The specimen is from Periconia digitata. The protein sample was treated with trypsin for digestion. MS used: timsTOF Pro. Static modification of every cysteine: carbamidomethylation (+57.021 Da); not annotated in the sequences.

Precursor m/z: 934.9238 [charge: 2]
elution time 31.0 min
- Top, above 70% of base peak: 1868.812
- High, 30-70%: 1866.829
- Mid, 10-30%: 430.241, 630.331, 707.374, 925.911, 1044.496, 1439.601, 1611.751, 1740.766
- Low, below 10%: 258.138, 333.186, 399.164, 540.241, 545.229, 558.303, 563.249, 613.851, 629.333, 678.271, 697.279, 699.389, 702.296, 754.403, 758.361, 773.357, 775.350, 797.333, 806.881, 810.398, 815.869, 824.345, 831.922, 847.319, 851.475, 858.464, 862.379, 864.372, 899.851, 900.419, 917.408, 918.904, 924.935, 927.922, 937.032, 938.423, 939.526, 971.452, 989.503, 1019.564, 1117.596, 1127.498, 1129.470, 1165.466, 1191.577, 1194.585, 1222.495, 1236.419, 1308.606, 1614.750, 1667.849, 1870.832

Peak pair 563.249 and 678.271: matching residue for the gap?
The peaks are 115.022 apart, matching aspartate (D) with residue mass 115.027.

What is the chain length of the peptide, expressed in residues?
Number of residues: 17.

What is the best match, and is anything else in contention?
GAEGFTDFGQTEAQPWK (secure)

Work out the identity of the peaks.
333.186 [y2]; 430.241 [y3]; 545.229 [b6-H2O]; 558.303 [y4]; 563.249 [b6]; 629.333 [y5]; 678.271 [b7]; 862.379 [y15-NH3^2]; 925.911 [parent-H2O^2]; 1044.496 [y9]; 1191.577 [y10]; 1222.495 [b12-H2O]; 1439.601 [b14]; 1611.751 [y14]; 1740.766 [y15]

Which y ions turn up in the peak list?
y2, y3, y4, y5, y9, y10, y14 and y15.

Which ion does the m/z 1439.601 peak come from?
m/z: 1439.601 | Ion: b14 | Description: the first 14 residues (GAEGFTDFGQTEAQ), charge 1+